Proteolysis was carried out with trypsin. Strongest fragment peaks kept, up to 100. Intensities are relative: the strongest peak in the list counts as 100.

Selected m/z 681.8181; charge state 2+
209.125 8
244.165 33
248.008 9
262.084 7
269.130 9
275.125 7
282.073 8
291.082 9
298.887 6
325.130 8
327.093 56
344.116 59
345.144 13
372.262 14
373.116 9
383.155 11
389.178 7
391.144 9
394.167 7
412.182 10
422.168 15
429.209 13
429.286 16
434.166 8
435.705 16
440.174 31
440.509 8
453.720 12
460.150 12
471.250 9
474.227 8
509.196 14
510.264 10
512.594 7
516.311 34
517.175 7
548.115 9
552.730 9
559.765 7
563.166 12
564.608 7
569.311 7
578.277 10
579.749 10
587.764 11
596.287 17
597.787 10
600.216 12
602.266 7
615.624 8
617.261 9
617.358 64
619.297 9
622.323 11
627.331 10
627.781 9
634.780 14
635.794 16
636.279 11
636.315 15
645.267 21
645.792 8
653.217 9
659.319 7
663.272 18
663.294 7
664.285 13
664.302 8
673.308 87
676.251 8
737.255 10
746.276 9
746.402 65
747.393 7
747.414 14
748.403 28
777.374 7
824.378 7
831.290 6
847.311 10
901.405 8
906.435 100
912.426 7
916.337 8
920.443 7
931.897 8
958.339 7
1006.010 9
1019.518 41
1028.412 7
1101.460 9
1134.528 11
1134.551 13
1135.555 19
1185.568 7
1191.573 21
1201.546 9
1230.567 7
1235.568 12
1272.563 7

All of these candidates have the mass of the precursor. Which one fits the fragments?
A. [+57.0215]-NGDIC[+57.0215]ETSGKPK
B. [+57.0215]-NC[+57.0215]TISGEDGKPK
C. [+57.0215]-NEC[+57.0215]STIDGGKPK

Selected: A, [+57.0215]-NGDIC[+57.0215]ETSGKPK. Matches among the b and y ions: 16 for A, 5 for B and 5 for C.

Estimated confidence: very likely, 85%
Peaks accounted for: y2 at 244.165, b3-NH3 at 327.093, b3 at 344.116, y3 at 372.262, y4 at 429.286, b4-NH3 at 440.174, y8²⁺ at 453.720, y9²⁺ at 510.264, y5 at 516.311, y11-NH3²⁺ at 587.764, y11²⁺ at 596.287, b5-NH3 at 600.216, y6 at 617.358, parent-NH3²⁺ at 673.308, b6 at 746.276, y7 at 746.402, b7 at 847.311, y8 at 906.435, b8-H2O at 916.337, y9 at 1019.518, b10-H2O at 1101.460, y10 at 1134.551, y10 iso1 at 1135.555, y11 at 1191.573